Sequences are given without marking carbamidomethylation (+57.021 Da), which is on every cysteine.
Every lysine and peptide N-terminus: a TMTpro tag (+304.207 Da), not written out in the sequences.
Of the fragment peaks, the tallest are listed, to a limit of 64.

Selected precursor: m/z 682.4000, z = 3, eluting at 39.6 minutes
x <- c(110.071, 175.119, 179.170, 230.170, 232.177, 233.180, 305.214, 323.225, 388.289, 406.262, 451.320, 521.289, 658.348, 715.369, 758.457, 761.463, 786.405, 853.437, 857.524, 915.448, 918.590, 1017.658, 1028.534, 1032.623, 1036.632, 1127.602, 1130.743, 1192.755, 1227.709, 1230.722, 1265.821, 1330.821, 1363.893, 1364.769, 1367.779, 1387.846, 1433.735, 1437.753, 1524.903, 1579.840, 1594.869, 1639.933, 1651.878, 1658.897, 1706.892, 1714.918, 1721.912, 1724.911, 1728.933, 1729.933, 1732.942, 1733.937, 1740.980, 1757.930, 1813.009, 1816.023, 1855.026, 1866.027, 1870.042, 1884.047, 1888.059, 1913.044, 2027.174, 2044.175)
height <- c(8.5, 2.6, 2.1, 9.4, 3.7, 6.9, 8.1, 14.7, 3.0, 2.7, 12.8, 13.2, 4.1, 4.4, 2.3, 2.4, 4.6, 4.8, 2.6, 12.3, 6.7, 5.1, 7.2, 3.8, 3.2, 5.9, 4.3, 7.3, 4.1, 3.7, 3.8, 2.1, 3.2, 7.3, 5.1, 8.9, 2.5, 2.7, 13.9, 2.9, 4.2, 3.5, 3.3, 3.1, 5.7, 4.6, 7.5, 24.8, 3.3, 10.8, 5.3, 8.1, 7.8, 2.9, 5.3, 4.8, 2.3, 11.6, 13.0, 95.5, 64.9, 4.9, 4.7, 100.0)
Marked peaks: 451.320 [y1] | 1192.755 [y5] | 853.437 [b5] | 1594.869 [b9] | 305.214 [intact tag]
Shortlist:
1) FQGSEPPKDK | 60%
Precursor neutral mass: 2044.178 Da

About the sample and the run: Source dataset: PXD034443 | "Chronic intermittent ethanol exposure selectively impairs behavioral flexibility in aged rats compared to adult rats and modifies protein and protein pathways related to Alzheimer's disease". The biological source of the sample is Rattus norvegicus. Conditions of this sample: material: hippocampus; time: aged (70 weeks old at start); tmt mix: ethanol gavage and water gavage rats; fraction: 9. Proteins were proteolysed with trypsin. Run on Q Exactive HF.